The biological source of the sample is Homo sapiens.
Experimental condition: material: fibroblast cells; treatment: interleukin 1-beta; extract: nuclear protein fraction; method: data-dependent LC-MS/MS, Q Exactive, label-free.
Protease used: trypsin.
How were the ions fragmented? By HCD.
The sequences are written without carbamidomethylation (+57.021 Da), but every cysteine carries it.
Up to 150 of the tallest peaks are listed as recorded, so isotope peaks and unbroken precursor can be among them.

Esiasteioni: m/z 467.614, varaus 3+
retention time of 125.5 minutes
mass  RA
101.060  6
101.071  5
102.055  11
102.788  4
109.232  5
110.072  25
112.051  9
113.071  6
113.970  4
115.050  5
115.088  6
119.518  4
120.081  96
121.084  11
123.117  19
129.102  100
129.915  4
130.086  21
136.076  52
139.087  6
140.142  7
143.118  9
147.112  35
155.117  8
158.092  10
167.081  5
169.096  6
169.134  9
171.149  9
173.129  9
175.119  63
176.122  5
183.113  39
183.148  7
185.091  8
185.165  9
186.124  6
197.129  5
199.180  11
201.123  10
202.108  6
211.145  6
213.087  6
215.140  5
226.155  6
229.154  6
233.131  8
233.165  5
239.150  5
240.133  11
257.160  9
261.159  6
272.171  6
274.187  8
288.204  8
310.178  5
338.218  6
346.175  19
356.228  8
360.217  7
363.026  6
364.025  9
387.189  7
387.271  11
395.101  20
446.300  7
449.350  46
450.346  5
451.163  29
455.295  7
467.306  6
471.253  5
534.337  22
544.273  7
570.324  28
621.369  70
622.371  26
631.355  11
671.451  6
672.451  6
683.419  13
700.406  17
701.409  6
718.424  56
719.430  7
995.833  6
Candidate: KQVVN(deam)IPSFIVR
Est. probability: 0.99
Backbone bonds with an ion: 10 of 11; Protein's organism: Homo sapiens
Peak labels: 101.07 (immonium Q), 120.08 (b2-H2O++), 158.09 (y1-NH3+), 175.12 (y1+), 176.12 (y1+ M+1), 239.15 (b2-H2O+), 240.13 (b2-NH3+), 257.16 (b2+), 274.19 (y2+), 338.22 (b3-H2O+), 356.23 (b3+), 387.27 (y3+), 455.30 (b4+), 534.34 (y4+), 570.32 (b5+), 621.37 (y5+), 622.37 (y5+ M+1), 700.41 (y6-H2O+), 701.41 (y6-H2O+ M+1), 718.42 (y6+), 719.43 (y6+ M+1)